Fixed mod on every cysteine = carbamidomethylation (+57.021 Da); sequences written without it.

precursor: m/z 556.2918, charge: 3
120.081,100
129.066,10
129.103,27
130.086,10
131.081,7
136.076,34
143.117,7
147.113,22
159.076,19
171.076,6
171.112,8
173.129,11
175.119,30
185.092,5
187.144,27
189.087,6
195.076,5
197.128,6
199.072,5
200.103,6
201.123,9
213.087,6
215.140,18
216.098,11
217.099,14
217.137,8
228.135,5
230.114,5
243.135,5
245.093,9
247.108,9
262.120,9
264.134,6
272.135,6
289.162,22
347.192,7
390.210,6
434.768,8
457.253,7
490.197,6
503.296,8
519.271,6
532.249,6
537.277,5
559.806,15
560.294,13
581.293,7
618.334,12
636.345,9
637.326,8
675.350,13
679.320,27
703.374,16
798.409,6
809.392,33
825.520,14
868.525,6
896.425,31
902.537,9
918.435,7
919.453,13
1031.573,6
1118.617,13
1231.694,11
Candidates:
* FNSSLSEDGQKLTLK | fairly high
Monoisotopic mass: 1665.8574 Da
Backbone bonds with an ion: 6 of 14
Residues the ladder does not order: F1-N2, D8-L14
Fragment matches: 120.081 is immonium F, 129.103 is y1-H2O, 130.086 is y1-NH3, 147.113 is y1, 245.093 is b2-NH3, 262.120 is b2, 532.249 is b5-NH3, 559.806 is y10 2+, 703.374 is y13 2+, 902.537 is y8, 1031.573 is y9, 1118.617 is y10, 1231.694 is y11

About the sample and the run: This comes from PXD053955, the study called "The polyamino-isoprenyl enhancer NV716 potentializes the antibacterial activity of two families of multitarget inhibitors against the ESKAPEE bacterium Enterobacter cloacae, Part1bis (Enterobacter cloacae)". organism=Enterobacter cloacae. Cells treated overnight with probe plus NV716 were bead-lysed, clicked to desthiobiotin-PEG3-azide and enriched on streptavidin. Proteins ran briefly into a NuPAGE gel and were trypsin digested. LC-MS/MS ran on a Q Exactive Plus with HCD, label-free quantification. Experimental condition: strain: ATCC 23355; material: cell lysate; extract: streptavidin enrichment of click-labelled proteins. The protein sample was treated with trypsin for digestion. Which instrument? Q Exactive Plus. Processing: isotope clusters collapsed and converted to charge 1; other peaks left as measured.